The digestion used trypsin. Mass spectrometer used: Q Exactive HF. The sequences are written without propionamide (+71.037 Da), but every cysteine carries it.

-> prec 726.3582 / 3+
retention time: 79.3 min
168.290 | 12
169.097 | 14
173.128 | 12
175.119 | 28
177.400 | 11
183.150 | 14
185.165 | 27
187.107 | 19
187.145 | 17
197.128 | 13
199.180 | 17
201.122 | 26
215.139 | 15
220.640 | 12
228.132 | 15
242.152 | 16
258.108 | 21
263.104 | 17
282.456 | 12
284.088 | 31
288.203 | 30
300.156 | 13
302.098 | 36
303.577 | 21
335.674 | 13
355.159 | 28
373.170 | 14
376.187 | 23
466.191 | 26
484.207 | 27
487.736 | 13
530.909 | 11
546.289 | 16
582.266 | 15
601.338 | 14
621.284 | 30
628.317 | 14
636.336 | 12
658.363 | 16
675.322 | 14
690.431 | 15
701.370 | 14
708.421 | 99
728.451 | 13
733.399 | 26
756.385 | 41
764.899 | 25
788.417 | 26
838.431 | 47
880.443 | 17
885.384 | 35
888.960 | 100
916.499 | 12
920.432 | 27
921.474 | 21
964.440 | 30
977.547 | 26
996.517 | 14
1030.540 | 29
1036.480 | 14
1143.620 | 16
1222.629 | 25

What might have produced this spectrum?
EGDVTFQEQINKLEEELR [90%]

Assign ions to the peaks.
888.960 (y14++); 838.431 (y13++); 756.385 (y12-NH3++); 302.098 (b3+); 284.088 (b3-H2O+); 288.203 (y2+); 1030.540 (y8+); 175.119 (y1+); 484.207 (b5-H2O+); 788.417 (y6+); 764.899 (y12++); 880.443 (y14-NH3++); 1143.620 (y9+); 546.289 (y4+); 373.170 (internal GDVT); 675.322 (y5+); 916.499 (y7+)

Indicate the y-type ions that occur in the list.
y1, y2, y4, y5, y6, y7, y8, y9, y12, y13 and y14.